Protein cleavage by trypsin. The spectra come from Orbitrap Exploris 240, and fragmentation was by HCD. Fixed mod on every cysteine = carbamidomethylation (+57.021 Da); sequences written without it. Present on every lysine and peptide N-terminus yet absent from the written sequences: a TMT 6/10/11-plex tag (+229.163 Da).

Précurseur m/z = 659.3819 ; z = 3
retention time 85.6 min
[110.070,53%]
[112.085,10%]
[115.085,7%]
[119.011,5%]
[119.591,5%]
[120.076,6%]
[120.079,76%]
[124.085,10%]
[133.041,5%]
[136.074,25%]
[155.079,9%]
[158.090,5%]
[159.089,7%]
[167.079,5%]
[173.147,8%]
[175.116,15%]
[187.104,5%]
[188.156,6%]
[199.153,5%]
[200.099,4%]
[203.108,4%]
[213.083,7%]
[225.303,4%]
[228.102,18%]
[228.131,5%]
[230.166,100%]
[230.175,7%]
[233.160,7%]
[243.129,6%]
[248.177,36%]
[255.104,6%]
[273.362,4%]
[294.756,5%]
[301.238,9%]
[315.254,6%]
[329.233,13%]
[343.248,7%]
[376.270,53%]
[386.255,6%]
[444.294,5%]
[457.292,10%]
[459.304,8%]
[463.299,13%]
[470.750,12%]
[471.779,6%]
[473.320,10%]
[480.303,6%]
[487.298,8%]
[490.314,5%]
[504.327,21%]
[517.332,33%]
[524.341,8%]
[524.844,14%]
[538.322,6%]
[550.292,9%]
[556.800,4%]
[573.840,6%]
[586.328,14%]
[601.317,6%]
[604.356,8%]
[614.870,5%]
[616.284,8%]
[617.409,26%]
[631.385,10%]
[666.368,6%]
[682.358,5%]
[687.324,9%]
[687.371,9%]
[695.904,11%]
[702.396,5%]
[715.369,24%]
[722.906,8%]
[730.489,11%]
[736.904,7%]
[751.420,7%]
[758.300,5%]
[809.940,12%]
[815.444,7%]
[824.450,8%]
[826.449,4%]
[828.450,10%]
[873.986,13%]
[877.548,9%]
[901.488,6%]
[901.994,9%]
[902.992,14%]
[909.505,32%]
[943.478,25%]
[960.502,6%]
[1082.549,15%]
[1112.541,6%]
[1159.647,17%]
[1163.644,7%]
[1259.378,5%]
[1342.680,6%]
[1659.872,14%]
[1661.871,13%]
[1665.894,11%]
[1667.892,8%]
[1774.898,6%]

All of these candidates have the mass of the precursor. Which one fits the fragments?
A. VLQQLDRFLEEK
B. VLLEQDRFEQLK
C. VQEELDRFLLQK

Answer: C (VQEELDRFLLQK).

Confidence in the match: very strong
Peak assignments:
imm(R-NH3) 112.09
imm(F) 120.08
intact tag 230.17
a1 301.24
b1 329.23
y1 376.27
b2 457.29
y2-NH3 487.30
y2 504.33
y6++ 517.33
b7++ 550.29
b3 586.33
y3 617.41
y8++ 631.39
a4 687.37
y9++ 695.90
b4 715.37
y4 730.49
b10++ 736.90
y10-H2O++ 751.42
y11-H2O++ 815.44
y11++ 824.45
b5 828.45
y5 877.55
b6 943.48
b7-NH3 1082.55